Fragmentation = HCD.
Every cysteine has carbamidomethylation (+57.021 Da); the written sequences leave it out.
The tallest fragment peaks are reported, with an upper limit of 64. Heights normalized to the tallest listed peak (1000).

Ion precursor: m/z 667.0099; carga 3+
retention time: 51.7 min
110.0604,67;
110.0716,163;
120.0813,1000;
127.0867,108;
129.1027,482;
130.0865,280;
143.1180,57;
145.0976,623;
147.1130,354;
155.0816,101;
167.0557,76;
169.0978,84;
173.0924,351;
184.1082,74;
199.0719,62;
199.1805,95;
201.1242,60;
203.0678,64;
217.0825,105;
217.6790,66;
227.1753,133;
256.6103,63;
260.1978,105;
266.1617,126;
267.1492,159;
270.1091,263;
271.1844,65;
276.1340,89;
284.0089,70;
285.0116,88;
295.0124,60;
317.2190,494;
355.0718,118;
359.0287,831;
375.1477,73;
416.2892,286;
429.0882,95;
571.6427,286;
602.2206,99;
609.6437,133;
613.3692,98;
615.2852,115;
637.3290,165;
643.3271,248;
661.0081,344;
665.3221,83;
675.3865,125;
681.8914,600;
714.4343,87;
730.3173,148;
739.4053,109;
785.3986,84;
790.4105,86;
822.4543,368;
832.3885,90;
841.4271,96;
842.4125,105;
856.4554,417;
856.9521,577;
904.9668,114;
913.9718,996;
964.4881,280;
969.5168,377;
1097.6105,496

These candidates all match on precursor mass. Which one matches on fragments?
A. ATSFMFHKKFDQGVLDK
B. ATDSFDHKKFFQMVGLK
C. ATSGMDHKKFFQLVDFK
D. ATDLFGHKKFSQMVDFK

Option B.

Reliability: 99%
What each peak is: y(1) +K (147.1130), y(2) +L (260.1978), y(3) +G (317.2190), y(4) +V (416.2892), y(6) +QM (675.3865), y(7) +F (822.4543), y(8) +F (969.5168), y(9) +K (1097.6105), y(11)²⁺ +HK (681.8914), y(12)²⁺ +D (739.4053), y(14)²⁺ +SF (856.4554), y(15)²⁺ +D (913.9718), y(15)³⁺ (609.6437), y(16)²⁺ +T (964.4881), y(16)³⁺ (643.3271), b(2) +AT (173.0924), b(4) +DS (375.1477), y(1)-H2O (129.1027), y(1)-NH3 (130.0865), y(15)-H2O²⁺ (904.9668), b(2)-H2O (155.0816), b(3)-H2O (270.1091), a(2) (145.0976), precursor-H2O³⁺ (661.0081), internal TD-H2O (199.0719), internal DS (203.0678), internal TD (217.0825), internal HK (266.1617), internal FQ (276.1340), H immonium (110.0716), F immonium (120.0813), y(14)²⁺ 13C (856.9521)